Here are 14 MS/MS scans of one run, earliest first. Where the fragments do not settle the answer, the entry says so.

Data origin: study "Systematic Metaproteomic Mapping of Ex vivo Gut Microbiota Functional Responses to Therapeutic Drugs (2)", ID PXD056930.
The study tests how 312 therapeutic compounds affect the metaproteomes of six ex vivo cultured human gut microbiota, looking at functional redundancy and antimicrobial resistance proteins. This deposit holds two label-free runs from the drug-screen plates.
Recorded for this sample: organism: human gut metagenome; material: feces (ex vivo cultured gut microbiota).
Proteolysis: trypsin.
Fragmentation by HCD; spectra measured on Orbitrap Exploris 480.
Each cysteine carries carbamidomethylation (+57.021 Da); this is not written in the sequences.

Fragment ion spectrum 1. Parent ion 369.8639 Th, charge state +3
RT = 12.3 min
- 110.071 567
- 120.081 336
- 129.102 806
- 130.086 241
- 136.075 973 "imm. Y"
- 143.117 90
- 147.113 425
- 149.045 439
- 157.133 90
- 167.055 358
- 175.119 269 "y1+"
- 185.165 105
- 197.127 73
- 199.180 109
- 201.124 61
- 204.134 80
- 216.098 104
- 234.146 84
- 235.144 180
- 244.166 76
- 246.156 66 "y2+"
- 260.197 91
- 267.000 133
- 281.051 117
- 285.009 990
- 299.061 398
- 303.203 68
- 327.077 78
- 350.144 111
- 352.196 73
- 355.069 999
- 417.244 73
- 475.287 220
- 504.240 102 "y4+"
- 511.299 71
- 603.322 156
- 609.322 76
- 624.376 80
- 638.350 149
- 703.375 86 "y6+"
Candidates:
1) YGALAKEEAR (65%)
2) other (35%)
Measured neutral mass: 1106.570 Da

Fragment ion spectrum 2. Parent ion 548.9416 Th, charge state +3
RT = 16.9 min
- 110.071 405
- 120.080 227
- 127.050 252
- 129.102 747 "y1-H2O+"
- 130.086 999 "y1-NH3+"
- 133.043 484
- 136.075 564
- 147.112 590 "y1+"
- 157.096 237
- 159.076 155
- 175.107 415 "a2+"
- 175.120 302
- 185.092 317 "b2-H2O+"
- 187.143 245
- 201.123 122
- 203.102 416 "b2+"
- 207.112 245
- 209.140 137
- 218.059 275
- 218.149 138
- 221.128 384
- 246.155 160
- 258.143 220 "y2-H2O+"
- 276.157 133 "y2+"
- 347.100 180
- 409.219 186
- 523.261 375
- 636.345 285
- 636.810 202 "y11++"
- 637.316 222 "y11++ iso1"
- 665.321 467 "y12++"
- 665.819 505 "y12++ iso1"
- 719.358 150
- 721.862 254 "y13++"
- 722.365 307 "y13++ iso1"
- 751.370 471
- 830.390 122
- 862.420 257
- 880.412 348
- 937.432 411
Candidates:
1) TTLGPATDRDNNLEK (90%)
Precursor error: -5.2 ppm
Measured neutral mass: 1643.803 Da
Order not fixed by the main ion series: P5-L13

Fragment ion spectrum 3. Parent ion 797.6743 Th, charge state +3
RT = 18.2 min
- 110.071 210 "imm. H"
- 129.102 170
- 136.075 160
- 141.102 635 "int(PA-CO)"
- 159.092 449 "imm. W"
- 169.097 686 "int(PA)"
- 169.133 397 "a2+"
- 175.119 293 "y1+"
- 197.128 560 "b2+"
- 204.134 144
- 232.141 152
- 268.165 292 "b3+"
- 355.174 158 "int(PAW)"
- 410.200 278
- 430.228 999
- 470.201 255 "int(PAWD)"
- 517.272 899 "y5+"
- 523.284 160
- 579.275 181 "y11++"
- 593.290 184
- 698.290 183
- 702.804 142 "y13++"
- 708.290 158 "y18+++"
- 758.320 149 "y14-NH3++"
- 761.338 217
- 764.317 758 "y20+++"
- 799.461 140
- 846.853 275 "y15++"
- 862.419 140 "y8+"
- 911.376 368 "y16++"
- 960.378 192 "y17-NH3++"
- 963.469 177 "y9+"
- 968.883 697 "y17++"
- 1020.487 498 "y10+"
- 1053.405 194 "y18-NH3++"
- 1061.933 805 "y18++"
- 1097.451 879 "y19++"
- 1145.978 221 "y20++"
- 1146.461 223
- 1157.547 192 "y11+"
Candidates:
1) VPAWDECQSCHGTGCKPGTSR isolated at M+1 (99%)
Measured neutral mass: 2390.001 Da (M+1 peak)
Order not fixed by the main ion series: C7-Q8, S9-C10, G14-K16, P17-S20

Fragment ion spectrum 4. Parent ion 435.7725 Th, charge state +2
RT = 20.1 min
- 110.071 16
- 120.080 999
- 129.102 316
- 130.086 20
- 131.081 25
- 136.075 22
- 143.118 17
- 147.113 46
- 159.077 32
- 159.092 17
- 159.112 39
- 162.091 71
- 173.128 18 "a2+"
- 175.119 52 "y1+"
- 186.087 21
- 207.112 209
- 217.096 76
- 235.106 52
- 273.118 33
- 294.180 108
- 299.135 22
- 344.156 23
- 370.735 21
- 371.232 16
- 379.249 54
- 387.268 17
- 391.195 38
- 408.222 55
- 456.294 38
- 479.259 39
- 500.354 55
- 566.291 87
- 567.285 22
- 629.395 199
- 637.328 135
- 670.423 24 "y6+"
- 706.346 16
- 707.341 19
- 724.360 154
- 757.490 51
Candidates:
1) LSLITAPR (30%)
2) VTTIIAPR (20%)
3) other (50%)
Measured neutral mass: 869.530 Da

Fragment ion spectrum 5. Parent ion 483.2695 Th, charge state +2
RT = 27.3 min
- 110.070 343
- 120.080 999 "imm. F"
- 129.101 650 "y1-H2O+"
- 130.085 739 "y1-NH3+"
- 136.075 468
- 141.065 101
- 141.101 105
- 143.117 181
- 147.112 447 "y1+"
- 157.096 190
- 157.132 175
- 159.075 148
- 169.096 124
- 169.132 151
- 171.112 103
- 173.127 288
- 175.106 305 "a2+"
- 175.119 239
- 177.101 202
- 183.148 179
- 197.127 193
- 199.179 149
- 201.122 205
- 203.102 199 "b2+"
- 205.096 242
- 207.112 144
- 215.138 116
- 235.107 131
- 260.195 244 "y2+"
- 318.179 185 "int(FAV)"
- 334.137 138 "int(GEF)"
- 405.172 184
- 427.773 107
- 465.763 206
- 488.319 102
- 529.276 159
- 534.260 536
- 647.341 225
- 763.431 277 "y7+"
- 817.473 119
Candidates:
1) TTGEFAVLK (40%)
2) other (60%)
Measured neutral mass: 964.524 Da

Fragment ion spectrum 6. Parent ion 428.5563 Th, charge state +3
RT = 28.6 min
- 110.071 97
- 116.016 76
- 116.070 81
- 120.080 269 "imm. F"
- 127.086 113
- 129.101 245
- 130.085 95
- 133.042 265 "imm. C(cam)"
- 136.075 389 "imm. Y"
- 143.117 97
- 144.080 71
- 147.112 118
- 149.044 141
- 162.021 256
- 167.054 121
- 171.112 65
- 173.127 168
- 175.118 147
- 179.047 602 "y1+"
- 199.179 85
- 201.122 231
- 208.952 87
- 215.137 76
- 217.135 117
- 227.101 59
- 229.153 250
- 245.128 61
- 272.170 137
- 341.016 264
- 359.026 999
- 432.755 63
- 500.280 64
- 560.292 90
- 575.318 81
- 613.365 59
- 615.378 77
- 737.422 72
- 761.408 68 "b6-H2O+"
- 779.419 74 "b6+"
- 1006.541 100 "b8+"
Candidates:
1) KRPFYSINVC (80%)
2) other (20%)
Measured neutral mass: 1282.647 Da

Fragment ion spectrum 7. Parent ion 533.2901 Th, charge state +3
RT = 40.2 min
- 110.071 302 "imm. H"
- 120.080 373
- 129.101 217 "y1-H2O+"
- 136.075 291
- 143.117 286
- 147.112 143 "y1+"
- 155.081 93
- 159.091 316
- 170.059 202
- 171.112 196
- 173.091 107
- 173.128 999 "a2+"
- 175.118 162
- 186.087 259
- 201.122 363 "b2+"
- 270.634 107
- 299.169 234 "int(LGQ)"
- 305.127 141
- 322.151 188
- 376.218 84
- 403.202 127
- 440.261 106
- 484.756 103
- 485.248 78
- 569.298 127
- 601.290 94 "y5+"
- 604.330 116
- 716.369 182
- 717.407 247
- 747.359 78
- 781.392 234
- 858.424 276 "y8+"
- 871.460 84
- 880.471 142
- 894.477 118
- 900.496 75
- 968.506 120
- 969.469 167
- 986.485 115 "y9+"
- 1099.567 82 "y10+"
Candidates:
1) SLLGQIQGSLSTHEK (90%)
Precursor error: +0.8 ppm
Measured neutral mass: 1596.848 Da
Order not fixed by the main ion series: S1-L2, L3-Q5, G8-L10, S11-E14

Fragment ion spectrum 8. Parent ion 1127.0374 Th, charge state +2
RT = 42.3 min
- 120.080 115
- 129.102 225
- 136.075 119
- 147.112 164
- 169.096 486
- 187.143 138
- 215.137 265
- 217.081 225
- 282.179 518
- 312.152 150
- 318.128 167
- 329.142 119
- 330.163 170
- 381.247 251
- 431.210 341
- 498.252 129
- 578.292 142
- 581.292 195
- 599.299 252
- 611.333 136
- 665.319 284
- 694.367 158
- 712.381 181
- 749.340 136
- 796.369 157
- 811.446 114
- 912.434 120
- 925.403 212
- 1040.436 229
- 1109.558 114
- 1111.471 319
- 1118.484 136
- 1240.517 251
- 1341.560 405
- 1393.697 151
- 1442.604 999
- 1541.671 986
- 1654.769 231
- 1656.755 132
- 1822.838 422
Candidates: none found
Measured neutral mass: 2252.060 Da

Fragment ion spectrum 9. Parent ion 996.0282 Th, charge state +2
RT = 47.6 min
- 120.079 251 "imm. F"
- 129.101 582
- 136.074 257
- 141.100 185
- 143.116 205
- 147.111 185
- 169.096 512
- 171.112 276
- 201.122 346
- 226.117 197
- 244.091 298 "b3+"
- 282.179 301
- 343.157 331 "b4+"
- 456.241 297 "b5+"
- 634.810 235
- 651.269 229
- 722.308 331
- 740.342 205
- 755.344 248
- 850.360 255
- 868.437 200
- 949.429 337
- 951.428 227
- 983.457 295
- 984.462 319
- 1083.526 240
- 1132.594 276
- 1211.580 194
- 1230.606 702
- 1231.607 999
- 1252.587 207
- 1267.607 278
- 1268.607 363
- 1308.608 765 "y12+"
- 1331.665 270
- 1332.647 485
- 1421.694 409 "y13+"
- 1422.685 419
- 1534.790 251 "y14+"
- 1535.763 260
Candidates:
1) GADVLLLGTQEGVQTFERG isolated at M+1 (80%)
2) other (20%)
Measured neutral mass: 1990.042 Da (M+1 peak)

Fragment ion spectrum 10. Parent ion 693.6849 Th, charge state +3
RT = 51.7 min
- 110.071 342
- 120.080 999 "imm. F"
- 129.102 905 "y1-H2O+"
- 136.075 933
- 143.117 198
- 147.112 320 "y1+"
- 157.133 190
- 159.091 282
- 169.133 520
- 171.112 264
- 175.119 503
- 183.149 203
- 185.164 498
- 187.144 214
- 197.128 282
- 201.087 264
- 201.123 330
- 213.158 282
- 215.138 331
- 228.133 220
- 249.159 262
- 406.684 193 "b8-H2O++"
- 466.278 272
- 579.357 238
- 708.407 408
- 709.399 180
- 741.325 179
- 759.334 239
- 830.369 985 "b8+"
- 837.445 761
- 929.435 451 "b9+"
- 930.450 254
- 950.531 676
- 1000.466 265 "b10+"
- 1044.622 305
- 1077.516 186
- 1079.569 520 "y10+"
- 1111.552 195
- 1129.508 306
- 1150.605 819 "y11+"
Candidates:
1) GKNEASENVADFTSLNAAIK (60%)
2) other (40%)
Measured neutral mass: 2078.033 Da

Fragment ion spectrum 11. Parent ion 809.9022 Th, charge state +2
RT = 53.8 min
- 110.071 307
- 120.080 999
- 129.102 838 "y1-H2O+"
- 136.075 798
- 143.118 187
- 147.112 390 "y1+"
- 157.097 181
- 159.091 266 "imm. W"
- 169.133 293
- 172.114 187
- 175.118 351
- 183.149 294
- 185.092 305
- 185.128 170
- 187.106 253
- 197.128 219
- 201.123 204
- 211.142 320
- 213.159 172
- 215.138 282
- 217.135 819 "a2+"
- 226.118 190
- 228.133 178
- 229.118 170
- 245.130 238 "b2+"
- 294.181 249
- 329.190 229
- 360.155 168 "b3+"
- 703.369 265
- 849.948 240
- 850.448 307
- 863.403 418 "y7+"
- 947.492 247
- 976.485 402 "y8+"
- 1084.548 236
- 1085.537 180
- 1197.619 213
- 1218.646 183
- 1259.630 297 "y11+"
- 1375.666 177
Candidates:
1) MIDPSVLGNLDWMK (90%)
Precursor error: +0.2 ppm
Measured neutral mass: 1617.790 Da
Order not fixed by the main ion series: M1-I2, P4-V6, G8-M13

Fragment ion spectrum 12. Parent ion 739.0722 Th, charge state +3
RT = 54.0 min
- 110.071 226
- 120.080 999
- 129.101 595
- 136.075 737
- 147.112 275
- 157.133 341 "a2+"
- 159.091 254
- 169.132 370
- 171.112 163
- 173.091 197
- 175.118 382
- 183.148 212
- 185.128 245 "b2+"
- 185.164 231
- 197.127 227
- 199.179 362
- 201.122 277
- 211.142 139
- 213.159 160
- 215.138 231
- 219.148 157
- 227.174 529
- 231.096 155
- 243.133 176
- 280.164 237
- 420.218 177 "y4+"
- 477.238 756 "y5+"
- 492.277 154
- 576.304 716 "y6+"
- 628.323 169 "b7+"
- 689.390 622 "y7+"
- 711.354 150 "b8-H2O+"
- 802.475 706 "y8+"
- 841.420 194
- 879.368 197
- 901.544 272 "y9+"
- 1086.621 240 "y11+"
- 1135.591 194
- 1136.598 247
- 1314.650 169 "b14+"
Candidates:
1) ALSDAGITASELGQVLLVGGSSR[Methyl] (30%)
2) other (70%)
Measured neutral mass: 2214.195 Da

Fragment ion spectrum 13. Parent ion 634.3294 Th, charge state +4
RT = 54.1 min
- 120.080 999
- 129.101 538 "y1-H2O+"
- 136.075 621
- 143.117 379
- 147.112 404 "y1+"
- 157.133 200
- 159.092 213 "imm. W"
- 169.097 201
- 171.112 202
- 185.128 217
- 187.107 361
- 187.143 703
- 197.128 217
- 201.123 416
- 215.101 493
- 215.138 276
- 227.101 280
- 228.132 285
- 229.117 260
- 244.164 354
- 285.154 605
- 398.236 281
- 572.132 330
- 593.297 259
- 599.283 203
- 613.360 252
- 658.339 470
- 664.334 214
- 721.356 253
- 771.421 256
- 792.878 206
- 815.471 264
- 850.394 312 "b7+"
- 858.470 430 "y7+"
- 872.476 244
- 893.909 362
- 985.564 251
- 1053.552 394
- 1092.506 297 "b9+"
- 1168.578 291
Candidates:
1) KAHPDWDIEPEIMIPLVCEIK isolated at M+1 (60%)
2) other (40%)
Measured neutral mass: 2533.288 Da (M+1 peak)

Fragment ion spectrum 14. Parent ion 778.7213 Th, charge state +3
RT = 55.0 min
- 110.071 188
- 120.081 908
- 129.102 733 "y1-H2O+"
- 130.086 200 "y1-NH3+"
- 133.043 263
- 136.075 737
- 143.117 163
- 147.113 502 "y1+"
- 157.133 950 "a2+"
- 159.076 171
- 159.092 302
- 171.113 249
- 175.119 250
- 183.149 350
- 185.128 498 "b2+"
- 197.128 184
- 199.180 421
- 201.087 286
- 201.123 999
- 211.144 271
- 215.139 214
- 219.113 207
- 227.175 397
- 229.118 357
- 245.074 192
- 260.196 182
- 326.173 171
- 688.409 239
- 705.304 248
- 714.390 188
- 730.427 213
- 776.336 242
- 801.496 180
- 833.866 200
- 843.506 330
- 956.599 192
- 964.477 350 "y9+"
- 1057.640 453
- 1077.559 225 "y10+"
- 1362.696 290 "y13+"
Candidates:
1) AISANSDAEIGDIISEAMDKVGK (60%)
2) other (40%)
Measured neutral mass: 2333.142 Da